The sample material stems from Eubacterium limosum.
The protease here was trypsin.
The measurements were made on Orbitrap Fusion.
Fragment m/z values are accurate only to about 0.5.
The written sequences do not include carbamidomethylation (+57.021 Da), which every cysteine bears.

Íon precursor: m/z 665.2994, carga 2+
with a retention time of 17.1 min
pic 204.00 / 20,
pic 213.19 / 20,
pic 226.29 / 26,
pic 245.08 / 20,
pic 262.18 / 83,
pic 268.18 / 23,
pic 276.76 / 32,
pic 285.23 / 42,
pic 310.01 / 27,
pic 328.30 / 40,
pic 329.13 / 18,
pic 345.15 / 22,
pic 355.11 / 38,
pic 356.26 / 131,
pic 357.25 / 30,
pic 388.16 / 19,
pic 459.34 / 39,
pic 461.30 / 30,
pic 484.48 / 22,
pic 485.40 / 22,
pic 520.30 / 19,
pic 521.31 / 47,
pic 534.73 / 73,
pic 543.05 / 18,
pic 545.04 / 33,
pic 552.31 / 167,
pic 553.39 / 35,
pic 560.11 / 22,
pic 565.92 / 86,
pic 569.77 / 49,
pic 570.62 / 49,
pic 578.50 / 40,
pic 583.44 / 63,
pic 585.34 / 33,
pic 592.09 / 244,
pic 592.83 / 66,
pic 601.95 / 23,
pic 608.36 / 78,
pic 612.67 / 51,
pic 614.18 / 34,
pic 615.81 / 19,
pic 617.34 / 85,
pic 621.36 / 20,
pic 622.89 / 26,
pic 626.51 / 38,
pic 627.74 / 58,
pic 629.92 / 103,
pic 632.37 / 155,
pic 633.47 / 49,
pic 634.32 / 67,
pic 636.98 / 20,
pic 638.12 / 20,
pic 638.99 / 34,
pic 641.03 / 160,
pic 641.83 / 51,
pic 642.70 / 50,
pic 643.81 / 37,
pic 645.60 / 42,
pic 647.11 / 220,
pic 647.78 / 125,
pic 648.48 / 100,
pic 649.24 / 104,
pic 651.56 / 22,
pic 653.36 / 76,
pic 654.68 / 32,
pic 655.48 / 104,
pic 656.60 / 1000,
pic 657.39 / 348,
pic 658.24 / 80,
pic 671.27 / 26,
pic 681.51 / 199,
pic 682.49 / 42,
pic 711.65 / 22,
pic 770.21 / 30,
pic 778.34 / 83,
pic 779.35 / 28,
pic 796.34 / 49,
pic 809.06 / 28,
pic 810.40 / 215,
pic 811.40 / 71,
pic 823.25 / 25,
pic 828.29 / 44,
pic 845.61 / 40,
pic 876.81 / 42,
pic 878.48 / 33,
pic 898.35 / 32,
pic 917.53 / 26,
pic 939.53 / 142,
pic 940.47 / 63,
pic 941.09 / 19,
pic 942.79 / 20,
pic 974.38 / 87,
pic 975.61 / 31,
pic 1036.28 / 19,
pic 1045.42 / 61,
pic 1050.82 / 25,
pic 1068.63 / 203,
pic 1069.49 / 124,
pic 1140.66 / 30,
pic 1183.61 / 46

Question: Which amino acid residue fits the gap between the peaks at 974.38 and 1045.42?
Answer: The observed gap, 71.04, agrees with the residue mass of alanine (A), 71.04.

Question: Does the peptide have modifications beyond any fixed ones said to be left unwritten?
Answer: Modifications to report: none.

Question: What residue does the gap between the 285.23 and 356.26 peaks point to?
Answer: Difference 71.03, in line with alanine (A) (residue mass 71.04).

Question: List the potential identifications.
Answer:
1. RQAPVEEEENE (confidence 0.99)

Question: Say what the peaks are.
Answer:
262.18	y2
268.18	b2-NH3
285.23	b2
328.30	a3
356.26	b3
357.25	b3 iso1
520.30	y4
552.31	b5
553.39	b5 iso1
592.09	b10(2+)
632.37	y5-NH3
633.47	y5-NH3 iso1
649.24	y5
656.60	p-H2O(2+)
681.51	b6
682.49	b6 iso1
778.34	y6
779.35	y6 iso1
810.40	b7
811.40	b7 iso1
939.53	b8
940.47	b8 iso1
974.38	y8
1045.42	y9
1068.63	b9
1069.49	b9 iso1